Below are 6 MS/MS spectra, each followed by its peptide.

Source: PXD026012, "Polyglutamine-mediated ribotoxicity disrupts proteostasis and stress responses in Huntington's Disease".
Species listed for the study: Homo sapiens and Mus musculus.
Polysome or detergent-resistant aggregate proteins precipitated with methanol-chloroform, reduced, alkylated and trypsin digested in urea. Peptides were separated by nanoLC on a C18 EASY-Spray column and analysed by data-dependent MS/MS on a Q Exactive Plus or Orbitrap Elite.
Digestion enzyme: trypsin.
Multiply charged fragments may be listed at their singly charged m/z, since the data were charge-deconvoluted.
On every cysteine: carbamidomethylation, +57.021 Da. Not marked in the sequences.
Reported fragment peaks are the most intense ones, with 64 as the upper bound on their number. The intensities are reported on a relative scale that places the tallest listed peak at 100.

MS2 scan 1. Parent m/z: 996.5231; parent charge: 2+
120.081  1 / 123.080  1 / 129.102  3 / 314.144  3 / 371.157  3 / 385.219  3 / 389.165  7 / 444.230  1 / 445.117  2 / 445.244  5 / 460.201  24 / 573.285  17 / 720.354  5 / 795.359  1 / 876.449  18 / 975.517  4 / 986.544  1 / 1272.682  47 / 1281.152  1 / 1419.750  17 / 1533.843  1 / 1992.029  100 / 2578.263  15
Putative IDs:
1) [Acetyl]-TTSGALFPSLVPGSRGSSTK: 0.90
Assignments:
120.081  1 "immonium F" / 123.080  1 "unassigned" / 129.102  3 "y1-H2O" / 314.144  3 "unassigned" / 371.157  3 "b4-H2O" / 385.219  3 "unassigned" / 389.165  7 "b4" / 444.230  1 "unassigned" / 445.117  2 "unassigned" / 445.244  5 "LFPS internal" / 460.201  24 "b5" / 573.285  17 "b6" / 720.354  5 "b7" / 795.359  1 "unassigned" / 876.449  18 "y9" / 975.517  4 "y10" / 986.544  1 "unassigned" / 1272.682  47 "y13" / 1281.152  1 "unassigned" / 1419.750  17 "y14" / 1533.843  1 "unassigned" / 1992.029  100 "prec" / 2578.263  15 "unassigned"

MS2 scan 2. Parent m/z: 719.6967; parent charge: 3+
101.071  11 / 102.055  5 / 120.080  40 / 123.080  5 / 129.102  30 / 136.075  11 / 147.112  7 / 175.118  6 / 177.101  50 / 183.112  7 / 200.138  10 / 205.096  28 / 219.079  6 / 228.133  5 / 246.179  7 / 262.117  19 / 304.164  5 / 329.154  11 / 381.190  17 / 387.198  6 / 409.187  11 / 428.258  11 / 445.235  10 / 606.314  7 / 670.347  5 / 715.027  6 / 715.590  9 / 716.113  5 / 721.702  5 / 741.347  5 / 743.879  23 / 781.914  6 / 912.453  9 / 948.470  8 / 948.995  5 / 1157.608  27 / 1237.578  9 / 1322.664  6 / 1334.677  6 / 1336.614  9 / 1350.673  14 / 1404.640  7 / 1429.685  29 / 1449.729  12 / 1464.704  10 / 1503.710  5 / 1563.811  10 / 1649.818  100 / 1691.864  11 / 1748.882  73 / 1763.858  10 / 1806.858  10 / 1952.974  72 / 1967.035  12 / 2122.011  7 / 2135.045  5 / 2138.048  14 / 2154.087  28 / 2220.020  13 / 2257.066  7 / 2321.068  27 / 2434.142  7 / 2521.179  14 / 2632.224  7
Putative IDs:
1) GFGFVYFQSHDAADKAAVVK: 0.90
Assignments:
101.071  11 "immonium Q" / 102.055  5 "unassigned" / 120.080  40 "immonium F" / 123.080  5 "unassigned" / 129.102  30 "y1-H2O" / 136.075  11 "immonium Y" / 147.112  7 "y1" / 175.118  6 "unassigned" / 177.101  50 "a2" / 183.112  7 "unassigned" / 200.138  10 "KA internal" / 205.096  28 "b2" / 219.079  6 "unassigned" / 228.133  5 "unassigned" / 246.179  7 "y2" / 262.117  19 "b3" / 304.164  5 "GFV internal" / 329.154  11 "unassigned" / 381.190  17 "a4" / 387.198  6 "unassigned" / 409.187  11 "b4" / 428.258  11 "unassigned" / 445.235  10 "unassigned" / 606.314  7 "y12++" / 670.347  5 "y13++" / 715.027  6 "unassigned" / 715.590  9 "unassigned" / 716.113  5 "unassigned" / 721.702  5 "unassigned" / 741.347  5 "unassigned" / 743.879  23 "y14++" / 781.914  6 "unassigned" / 912.453  9 "unassigned" / 948.470  8 "unassigned" / 948.995  5 "unassigned" / 1157.608  27 "unassigned" / 1237.578  9 "unassigned" / 1322.664  6 "y13-NH3" / 1334.677  6 "unassigned" / 1336.614  9 "unassigned" / 1350.673  14 "unassigned" / 1404.640  7 "unassigned" / 1429.685  29 "unassigned" / 1449.729  12 "unassigned" / 1464.704  10 "unassigned" / 1503.710  5 "unassigned" / 1563.811  10 "unassigned" / 1649.818  100 "y15" / 1691.864  11 "unassigned" / 1748.882  73 "y16" / 1763.858  10 "unassigned" / 1806.858  10 "unassigned" / 1952.974  72 "y18" / 1967.035  12 "unassigned" / 2122.011  7 "unassigned" / 2135.045  5 "unassigned" / 2138.048  14 "unassigned" / 2154.087  28 "unassigned" / 2220.020  13 "unassigned" / 2257.066  7 "unassigned" / 2321.068  27 "unassigned" / 2434.142  7 "unassigned" / 2521.179  14 "unassigned" / 2632.224  7 "unassigned"

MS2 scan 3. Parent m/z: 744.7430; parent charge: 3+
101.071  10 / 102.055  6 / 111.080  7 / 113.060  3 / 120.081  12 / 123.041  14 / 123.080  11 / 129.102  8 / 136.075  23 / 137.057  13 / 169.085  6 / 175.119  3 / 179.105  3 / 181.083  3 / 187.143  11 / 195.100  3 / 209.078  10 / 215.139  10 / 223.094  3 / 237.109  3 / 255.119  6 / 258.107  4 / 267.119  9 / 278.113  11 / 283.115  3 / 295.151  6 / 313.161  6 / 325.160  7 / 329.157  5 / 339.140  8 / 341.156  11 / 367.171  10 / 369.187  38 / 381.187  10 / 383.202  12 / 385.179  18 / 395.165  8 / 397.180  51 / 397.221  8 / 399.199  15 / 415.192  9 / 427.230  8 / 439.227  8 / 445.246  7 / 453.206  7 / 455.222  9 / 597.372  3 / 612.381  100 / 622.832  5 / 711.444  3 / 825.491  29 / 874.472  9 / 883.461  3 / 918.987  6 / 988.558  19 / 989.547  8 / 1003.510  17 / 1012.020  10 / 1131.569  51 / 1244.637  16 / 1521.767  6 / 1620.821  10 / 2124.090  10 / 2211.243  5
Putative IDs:
1) VDLRNYLEQIYNVPVAAVR: 0.90
Assignments:
101.071  10 "immonium Q" / 102.055  6 "immonium E" / 111.080  7 "unassigned" / 113.060  3 "unassigned" / 120.081  12 "unassigned" / 123.041  14 "unassigned" / 123.080  11 "unassigned" / 129.102  8 "unassigned" / 136.075  23 "immonium Y" / 137.057  13 "unassigned" / 169.085  6 "unassigned" / 175.119  3 "y1" / 179.105  3 "unassigned" / 181.083  3 "unassigned" / 187.143  11 "unassigned" / 195.100  3 "unassigned" / 209.078  10 "unassigned" / 215.139  10 "unassigned" / 223.094  3 "unassigned" / 237.109  3 "unassigned" / 255.119  6 "unassigned" / 258.107  4 "unassigned" / 267.119  9 "unassigned" / 278.113  11 "unassigned" / 283.115  3 "unassigned" / 295.151  6 "unassigned" / 313.161  6 "unassigned" / 325.160  7 "unassigned" / 329.157  5 "unassigned" / 339.140  8 "unassigned" / 341.156  11 "unassigned" / 367.171  10 "unassigned" / 369.187  38 "unassigned" / 381.187  10 "unassigned" / 383.202  12 "unassigned" / 385.179  18 "unassigned" / 395.165  8 "unassigned" / 397.180  51 "unassigned" / 397.221  8 "unassigned" / 399.199  15 "unassigned" / 415.192  9 "unassigned" / 427.230  8 "unassigned" / 439.227  8 "unassigned" / 445.246  7 "unassigned" / 453.206  7 "unassigned" / 455.222  9 "unassigned" / 597.372  3 "unassigned" / 612.381  100 "y6" / 622.832  5 "b10++" / 711.444  3 "y7" / 825.491  29 "y8" / 874.472  9 "b7" / 883.461  3 "unassigned" / 918.987  6 "unassigned" / 988.558  19 "y9" / 989.547  8 "unassigned" / 1003.510  17 "b8" / 1012.020  10 "unassigned" / 1131.569  51 "b9" / 1244.637  16 "b10" / 1521.767  6 "b12" / 1620.821  10 "b13" / 2124.090  10 "unassigned" / 2211.243  5 "unassigned"

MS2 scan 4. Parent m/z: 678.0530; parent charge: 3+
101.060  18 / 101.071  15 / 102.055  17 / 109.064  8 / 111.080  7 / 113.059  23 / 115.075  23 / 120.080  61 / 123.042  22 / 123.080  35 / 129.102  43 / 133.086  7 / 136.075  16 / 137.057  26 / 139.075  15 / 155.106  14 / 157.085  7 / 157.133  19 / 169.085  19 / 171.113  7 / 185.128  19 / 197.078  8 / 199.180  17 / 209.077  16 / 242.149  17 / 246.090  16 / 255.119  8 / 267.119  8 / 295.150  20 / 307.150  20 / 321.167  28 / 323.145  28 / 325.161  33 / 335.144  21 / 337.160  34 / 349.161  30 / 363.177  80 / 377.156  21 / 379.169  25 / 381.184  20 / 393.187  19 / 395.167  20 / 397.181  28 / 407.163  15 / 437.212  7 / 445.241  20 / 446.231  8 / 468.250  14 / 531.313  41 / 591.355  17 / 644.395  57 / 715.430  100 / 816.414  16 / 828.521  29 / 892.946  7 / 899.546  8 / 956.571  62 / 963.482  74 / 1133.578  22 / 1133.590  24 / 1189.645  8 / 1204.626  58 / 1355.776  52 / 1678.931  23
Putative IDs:
1) AETARLSSFIGAIAIGDLVK: 0.90
Assignments:
101.060  18 "unassigned" / 101.071  15 "unassigned" / 102.055  17 "immonium E" / 109.064  8 "unassigned" / 111.080  7 "unassigned" / 113.059  23 "unassigned" / 115.075  23 "unassigned" / 120.080  61 "immonium F" / 123.042  22 "unassigned" / 123.080  35 "unassigned" / 129.102  43 "y1-H2O" / 133.086  7 "unassigned" / 136.075  16 "unassigned" / 137.057  26 "unassigned" / 139.075  15 "unassigned" / 155.106  14 "unassigned" / 157.085  7 "unassigned" / 157.133  19 "unassigned" / 169.085  19 "unassigned" / 171.113  7 "unassigned" / 185.128  19 "unassigned" / 197.078  8 "unassigned" / 199.180  17 "unassigned" / 209.077  16 "unassigned" / 242.149  17 "IGA internal" / 246.090  16 "unassigned" / 255.119  8 "unassigned" / 267.119  8 "unassigned" / 295.150  20 "unassigned" / 307.150  20 "unassigned" / 321.167  28 "unassigned" / 323.145  28 "unassigned" / 325.161  33 "unassigned" / 335.144  21 "unassigned" / 337.160  34 "unassigned" / 349.161  30 "unassigned" / 363.177  80 "unassigned" / 377.156  21 "unassigned" / 379.169  25 "unassigned" / 381.184  20 "unassigned" / 393.187  19 "unassigned" / 395.167  20 "unassigned" / 397.181  28 "unassigned" / 407.163  15 "unassigned" / 437.212  7 "unassigned" / 445.241  20 "unassigned" / 446.231  8 "unassigned" / 468.250  14 "unassigned" / 531.313  41 "y5" / 591.355  17 "unassigned" / 644.395  57 "y6" / 715.430  100 "y7" / 816.414  16 "b8" / 828.521  29 "y8" / 892.946  7 "unassigned" / 899.546  8 "y9" / 956.571  62 "y10" / 963.482  74 "b9" / 1133.578  22 "unassigned" / 1133.590  24 "b11" / 1189.645  8 "unassigned" / 1204.626  58 "b12" / 1355.776  52 "unassigned" / 1678.931  23 "unassigned"

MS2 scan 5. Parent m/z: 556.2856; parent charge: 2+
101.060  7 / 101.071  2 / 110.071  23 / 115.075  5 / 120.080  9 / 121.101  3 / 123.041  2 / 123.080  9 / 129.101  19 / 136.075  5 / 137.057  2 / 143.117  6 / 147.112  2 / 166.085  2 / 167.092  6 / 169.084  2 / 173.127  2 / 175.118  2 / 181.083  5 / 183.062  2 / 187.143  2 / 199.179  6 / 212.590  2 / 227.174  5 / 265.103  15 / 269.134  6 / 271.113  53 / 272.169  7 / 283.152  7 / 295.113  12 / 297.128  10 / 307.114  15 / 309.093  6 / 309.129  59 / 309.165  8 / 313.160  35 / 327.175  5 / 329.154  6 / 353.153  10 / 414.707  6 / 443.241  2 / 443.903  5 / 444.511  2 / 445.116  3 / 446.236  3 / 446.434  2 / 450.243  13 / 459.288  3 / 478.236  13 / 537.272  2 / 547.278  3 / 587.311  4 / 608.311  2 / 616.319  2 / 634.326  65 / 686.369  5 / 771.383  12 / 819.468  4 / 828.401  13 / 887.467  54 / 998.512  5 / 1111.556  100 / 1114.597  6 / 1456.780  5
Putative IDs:
1) [Acetyl]-AGLGHPSAFGR: 0.99
Assignments:
101.060  7 "unassigned" / 101.071  2 "unassigned" / 110.071  23 "immonium H" / 115.075  5 "unassigned" / 120.080  9 "immonium F" / 121.101  3 "unassigned" / 123.041  2 "unassigned" / 123.080  9 "unassigned" / 129.101  19 "unassigned" / 136.075  5 "unassigned" / 137.057  2 "unassigned" / 143.117  6 "unassigned" / 147.112  2 "unassigned" / 166.085  2 "unassigned" / 167.092  6 "unassigned" / 169.084  2 "unassigned" / 173.127  2 "unassigned" / 175.118  2 "y1" / 181.083  5 "unassigned" / 183.062  2 "unassigned" / 187.143  2 "unassigned" / 199.179  6 "unassigned" / 212.590  2 "unassigned" / 227.174  5 "unassigned" / 265.103  15 "unassigned" / 269.134  6 "unassigned" / 271.113  53 "unassigned" / 272.169  7 "unassigned" / 283.152  7 "unassigned" / 295.113  12 "unassigned" / 297.128  10 "unassigned" / 307.114  15 "unassigned" / 309.093  6 "unassigned" / 309.129  59 "unassigned" / 309.165  8 "unassigned" / 313.160  35 "unassigned" / 327.175  5 "unassigned" / 329.154  6 "unassigned" / 353.153  10 "unassigned" / 414.707  6 "y8++" / 443.241  2 "unassigned" / 443.903  5 "unassigned" / 444.511  2 "unassigned" / 445.116  3 "unassigned" / 446.236  3 "unassigned" / 446.434  2 "unassigned" / 450.243  13 "y4" / 459.288  3 "unassigned" / 478.236  13 "b5" / 537.272  2 "y5" / 547.278  3 "prec-H2O++" / 587.311  4 "unassigned" / 608.311  2 "unassigned" / 616.319  2 "y6-H2O" / 634.326  65 "y6" / 686.369  5 "unassigned" / 771.383  12 "y7" / 819.468  4 "unassigned" / 828.401  13 "y8" / 887.467  54 "unassigned" / 998.512  5 "y10" / 1111.556  100 "prec" / 1114.597  6 "unassigned" / 1456.780  5 "unassigned"

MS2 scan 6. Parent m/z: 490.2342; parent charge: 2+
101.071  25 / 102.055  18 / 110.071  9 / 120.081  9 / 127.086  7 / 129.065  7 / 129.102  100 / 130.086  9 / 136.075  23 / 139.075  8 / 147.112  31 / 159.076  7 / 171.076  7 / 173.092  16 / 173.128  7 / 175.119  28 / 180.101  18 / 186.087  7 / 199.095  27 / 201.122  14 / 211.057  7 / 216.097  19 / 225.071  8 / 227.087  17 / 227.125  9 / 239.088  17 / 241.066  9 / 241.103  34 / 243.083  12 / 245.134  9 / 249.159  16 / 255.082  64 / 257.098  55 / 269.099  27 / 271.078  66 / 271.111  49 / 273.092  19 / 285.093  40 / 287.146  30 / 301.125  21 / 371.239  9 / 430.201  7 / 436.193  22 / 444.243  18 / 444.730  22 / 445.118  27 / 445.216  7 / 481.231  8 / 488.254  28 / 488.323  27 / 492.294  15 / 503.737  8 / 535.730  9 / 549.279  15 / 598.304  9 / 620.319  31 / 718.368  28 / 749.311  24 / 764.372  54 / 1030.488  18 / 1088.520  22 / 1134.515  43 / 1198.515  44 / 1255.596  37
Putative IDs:
1) TNGSALCTR: 0.90
Assignments:
101.071  25 "unassigned" / 102.055  18 "unassigned" / 110.071  9 "unassigned" / 120.081  9 "unassigned" / 127.086  7 "unassigned" / 129.065  7 "unassigned" / 129.102  100 "unassigned" / 130.086  9 "unassigned" / 136.075  23 "unassigned" / 139.075  8 "unassigned" / 147.112  31 "unassigned" / 159.076  7 "unassigned" / 171.076  7 "unassigned" / 173.092  16 "unassigned" / 173.128  7 "unassigned" / 175.119  28 "y1" / 180.101  18 "unassigned" / 186.087  7 "unassigned" / 199.095  27 "unassigned" / 201.122  14 "unassigned" / 211.057  7 "unassigned" / 216.097  19 "b2" / 225.071  8 "unassigned" / 227.087  17 "unassigned" / 227.125  9 "unassigned" / 239.088  17 "unassigned" / 241.066  9 "unassigned" / 241.103  34 "unassigned" / 243.083  12 "unassigned" / 245.134  9 "unassigned" / 249.159  16 "unassigned" / 255.082  64 "unassigned" / 257.098  55 "unassigned" / 269.099  27 "unassigned" / 271.078  66 "unassigned" / 271.111  49 "unassigned" / 273.092  19 "unassigned" / 285.093  40 "unassigned" / 287.146  30 "unassigned" / 301.125  21 "unassigned" / 371.239  9 "unassigned" / 430.201  7 "unassigned" / 436.193  22 "y3" / 444.243  18 "unassigned" / 444.730  22 "unassigned" / 445.118  27 "unassigned" / 445.216  7 "unassigned" / 481.231  8 "prec-H2O++" / 488.254  28 "unassigned" / 488.323  27 "unassigned" / 492.294  15 "unassigned" / 503.737  8 "unassigned" / 535.730  9 "unassigned" / 549.279  15 "y4" / 598.304  9 "unassigned" / 620.319  31 "y5" / 718.368  28 "unassigned" / 749.311  24 "unassigned" / 764.372  54 "y7" / 1030.488  18 "unassigned" / 1088.520  22 "unassigned" / 1134.515  43 "unassigned" / 1198.515  44 "unassigned" / 1255.596  37 "unassigned"